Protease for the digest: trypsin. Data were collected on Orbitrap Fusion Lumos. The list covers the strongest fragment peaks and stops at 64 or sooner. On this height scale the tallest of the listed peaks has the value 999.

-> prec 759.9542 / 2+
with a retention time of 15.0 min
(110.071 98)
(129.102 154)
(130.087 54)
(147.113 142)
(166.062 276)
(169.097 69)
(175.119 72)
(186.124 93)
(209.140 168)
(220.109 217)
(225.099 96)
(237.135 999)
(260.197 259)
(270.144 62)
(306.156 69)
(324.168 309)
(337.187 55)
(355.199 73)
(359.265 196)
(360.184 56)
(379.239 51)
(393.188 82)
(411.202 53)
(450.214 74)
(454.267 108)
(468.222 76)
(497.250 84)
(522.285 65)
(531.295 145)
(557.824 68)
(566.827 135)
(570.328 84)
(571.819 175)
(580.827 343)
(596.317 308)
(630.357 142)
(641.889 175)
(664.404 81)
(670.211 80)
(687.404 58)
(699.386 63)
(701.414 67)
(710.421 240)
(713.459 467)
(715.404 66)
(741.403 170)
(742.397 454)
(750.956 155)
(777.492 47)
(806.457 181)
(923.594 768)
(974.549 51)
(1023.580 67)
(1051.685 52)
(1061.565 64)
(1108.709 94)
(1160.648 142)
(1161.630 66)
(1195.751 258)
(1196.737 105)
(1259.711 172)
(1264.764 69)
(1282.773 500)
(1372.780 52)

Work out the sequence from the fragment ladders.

The precursor is at m/z 759.9542, its charge is 2+, and its neutral mass is 1517.894 Da.

y series (read from the C-terminus; start 19.018, water plus a proton):
y1 147.113: +128.095 = K
y2 260.197: +113.084 = L/I
y3 359.265: +99.068 = V
y(n) 713.459: +354.194 = a gap, left open
y(n) 923.594: +210.135 = perhaps L/I + P (order unknown)
y(n) 1051.685: +128.091 = K
y(n) 1108.709: +57.024 = G
y(n) 1195.751: +87.042 = S
y(n) 1282.773: +87.022 = S
Subtract the last y ion from the whole peptide (MH+): 236.13 = perhaps H + V (order unknown)

Series: b; read from: N-terminus; start: a proton (1.007):
b2 237.135: +236.128 = perhaps H + V (order unknown)
b3 324.168: +87.033 = S
b4 411.202: +87.034 = S
b5 468.222: +57.020 = G
b6 596.317: +128.095 = K
b8 806.457: +210.140 = perhaps L/I + P (order unknown)
b10 974.549: +168.092 = perhaps A + P (order unknown)
b11 1061.565: +87.016 = S
b12 1160.648: +99.083 = V
b13 1259.711: +99.063 = V
b14 1372.780: +113.069 = L/I
The whole peptide (MH+ - H2O) lies 128.11 above the last b ion, matching K

These steps get as far as {236.128}SSGK{210.140}{168.092}SVVLK, leaving the gaps open. L = Leu or Ile.

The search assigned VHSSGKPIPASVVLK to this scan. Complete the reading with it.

- VH: calculated 236.127, observed 236.128
- PI: calculated 210.137, observed 210.140
- PA: calculated 168.090, observed 168.092
Total: 1517.893 Da calculated, 1517.894 Da from the precursor.

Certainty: almost certain
Matched peaks: 110.071 [imm(H)]; 129.102 [y1-18]; 130.087 [y1-17]; 147.113 [y1]; 169.097 [int. PA]; 186.124 [int. GK]; 209.140 [a2]; 225.099 [int. HS]; 237.135 [b2]; 260.197 [y2]; 306.156 [b3-18]; 324.168 [b3]; 355.199 [int. PASV]; 359.265 [y3]; 393.188 [b4-18]; 411.202 [b4]; 450.214 [b5-18]; 454.267 [int. PASVV]; 468.222 [b5]; 522.285 [b11-18^2+]; 531.295 [b11^2+]; 571.819 [b12-18^2+]; 580.827 [b12^2+]; 596.317 [b6]; 630.357 [b13^2+]; 641.889 [y13^2+]; 701.414 [y14-18^2+]; 710.421 [y14^2+]; 713.459 [y7]; 750.956 [precursor-18^2+]; 806.457 [b8]; 923.594 [y9]; 974.549 [b10]; 1051.685 [y10]; 1061.565 [b11]; 1108.709 [y11]; 1160.648 [b12]; 1195.751 [y12]; 1259.711 [b13]; 1264.764 [y13-18]; 1282.773 [y13]; 1372.780 [b14]